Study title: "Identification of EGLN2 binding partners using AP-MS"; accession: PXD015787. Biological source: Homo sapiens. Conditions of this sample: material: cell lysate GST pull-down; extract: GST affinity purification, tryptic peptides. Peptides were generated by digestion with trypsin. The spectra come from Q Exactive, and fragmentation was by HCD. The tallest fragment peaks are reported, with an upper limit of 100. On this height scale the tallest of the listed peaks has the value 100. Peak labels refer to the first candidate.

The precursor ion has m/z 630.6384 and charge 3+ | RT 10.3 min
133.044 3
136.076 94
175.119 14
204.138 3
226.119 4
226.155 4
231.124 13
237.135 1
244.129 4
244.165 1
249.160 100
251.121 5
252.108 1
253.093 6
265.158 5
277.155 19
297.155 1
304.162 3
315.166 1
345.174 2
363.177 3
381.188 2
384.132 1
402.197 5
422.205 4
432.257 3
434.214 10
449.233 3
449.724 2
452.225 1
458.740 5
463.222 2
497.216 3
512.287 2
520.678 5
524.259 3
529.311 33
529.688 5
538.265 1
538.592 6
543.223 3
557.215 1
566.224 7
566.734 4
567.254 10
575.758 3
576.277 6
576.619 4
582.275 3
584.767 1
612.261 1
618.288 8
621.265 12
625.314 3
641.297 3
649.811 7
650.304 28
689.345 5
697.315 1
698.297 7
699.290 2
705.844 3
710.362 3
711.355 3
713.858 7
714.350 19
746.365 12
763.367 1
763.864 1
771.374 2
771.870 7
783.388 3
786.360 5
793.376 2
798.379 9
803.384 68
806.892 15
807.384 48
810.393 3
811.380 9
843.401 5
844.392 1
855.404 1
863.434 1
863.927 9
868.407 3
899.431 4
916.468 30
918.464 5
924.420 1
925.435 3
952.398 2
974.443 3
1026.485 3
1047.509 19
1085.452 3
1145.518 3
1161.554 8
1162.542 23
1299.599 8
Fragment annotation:
- y1 +R, 175.119
- y2 +E, 304.162
- y3 +K, 432.257
- y4 +P, 529.311
- y4^2, 265.158
- y5 +C(cam), 689.345
- y5^2, 345.174
- y6 +G, 746.365
- y7 +G, 803.384
- y7^2, 402.197
- y8 +L, 916.468
- y8^2, 458.740
- y9 +M, 1047.509
- y9^2, 524.259
- y10 +N(deam), 1162.542
- y11 +H, 1299.599
- y11^2, 650.304
- y12^2 +K, 714.350
- y13^2 +D, 771.870
- y14^2 +A, 807.384
- y14^3, 538.592
- y15^2 +I, 863.927
- b2 +YI, 277.155
- b4 +AD, 463.222
- b7 +KHN(deam), 843.401
- b7^2, 422.205
- b8 +M, 974.443
- y4-NH3, 512.287
- y7-NH3, 786.360
- y10-NH3, 1145.518
- y11-H2O^2, 641.297
- y12-NH3^2, 705.844
- y14-H2O^2, 798.379
- y15-NH3^2, 855.404
- b6-H2O, 710.362
- b6-NH3, 711.355
- a2, 249.160
- internal PK, 226.155
- internal DK, 244.129
- internal HN(deam), 253.093
- internal ADK, 315.166
- internal DKH, 381.188
- internal ADKH, 452.225
- internal HN(deam)ML, 497.216
- imm C(cam), 133.044
- imm Y, 136.076
Assignment: YIADKHN(deam)MLGGC(cam)PKER (99%)
Modified residues: deamidation on N7 and carbamidomethylation on C12; Elemental formula: C80H128N24O25S2; Precursor mass error: +0.5 ppm; Matched intensity: 74%; Bonds covered: 15 of 15; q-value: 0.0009; Organism: Schistosoma japonicum; Residues the ladder does not order: none